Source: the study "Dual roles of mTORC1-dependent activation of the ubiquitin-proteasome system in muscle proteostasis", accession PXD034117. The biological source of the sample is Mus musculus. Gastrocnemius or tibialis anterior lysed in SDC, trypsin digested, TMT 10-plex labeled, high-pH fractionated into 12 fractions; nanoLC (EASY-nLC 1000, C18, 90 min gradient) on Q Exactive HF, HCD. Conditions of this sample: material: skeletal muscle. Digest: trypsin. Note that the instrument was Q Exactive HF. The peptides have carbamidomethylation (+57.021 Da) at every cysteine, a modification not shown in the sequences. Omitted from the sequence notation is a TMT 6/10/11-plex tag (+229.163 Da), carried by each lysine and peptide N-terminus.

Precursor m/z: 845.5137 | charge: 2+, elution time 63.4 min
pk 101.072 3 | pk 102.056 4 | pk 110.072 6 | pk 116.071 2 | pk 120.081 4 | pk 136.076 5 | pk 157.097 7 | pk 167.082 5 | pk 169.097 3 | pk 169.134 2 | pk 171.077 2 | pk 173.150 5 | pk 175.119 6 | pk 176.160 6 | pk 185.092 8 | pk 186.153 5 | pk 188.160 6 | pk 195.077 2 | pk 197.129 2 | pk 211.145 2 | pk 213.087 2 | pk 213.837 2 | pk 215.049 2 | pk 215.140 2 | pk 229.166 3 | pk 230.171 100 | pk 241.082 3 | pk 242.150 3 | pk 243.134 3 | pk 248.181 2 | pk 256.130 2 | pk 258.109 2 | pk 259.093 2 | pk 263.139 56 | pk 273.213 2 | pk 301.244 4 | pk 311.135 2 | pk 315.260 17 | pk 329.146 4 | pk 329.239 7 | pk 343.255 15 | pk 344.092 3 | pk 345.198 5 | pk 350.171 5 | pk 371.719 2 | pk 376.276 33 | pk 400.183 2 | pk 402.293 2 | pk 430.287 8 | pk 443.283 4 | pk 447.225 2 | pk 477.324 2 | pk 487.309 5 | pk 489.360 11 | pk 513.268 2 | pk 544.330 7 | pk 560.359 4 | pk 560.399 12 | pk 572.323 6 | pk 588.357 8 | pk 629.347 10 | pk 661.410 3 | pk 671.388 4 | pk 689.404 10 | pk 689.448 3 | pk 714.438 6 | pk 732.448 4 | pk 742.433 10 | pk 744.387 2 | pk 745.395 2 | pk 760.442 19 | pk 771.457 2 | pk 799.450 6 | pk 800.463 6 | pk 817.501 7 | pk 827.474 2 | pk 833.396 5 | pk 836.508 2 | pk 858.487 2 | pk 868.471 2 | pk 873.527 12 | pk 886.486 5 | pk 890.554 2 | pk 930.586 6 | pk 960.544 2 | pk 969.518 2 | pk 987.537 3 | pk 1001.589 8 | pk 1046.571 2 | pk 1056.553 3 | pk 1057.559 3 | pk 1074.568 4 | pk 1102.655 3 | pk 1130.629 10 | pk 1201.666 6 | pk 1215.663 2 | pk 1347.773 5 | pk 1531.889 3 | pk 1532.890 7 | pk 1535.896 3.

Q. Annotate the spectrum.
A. 376.28 (y1 +K), 489.36 (y2 +L), 560.40 (y3 +A), 689.45 (y4 +E), 817.50 (y5 +Q), 930.59 (y6 +L), 1347.77 (y11), 343.26 (b1 +I), 430.29 (b2 +S), 487.31 (b3 +G), 588.36 (b4 +T), 689.40 (b5 +T), 760.44 (b6 +A), 873.53 (b7 +L), 1001.59 (b8 +Q), 1130.63 (b9 +E), 1201.67 (b10 +A), 671.39 (b5-H2O), 742.43 (b6-H2O), 315.26 (a1), 402.29 (a2), 560.36 (a4), 661.41 (a5), 732.45 (a6), 836.51 (p-H2O 2+), 311.14 (internal-QEA-H2O), 329.15 (internal-QEA), 101.07 (immonium Q), 102.06 (immonium E), 230.17 (cleaved tag)

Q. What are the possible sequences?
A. ISGTTALQEALK [0.99]

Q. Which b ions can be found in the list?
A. b1, b2, b3, b4, b5, b6, b7, b8, b9 and b10.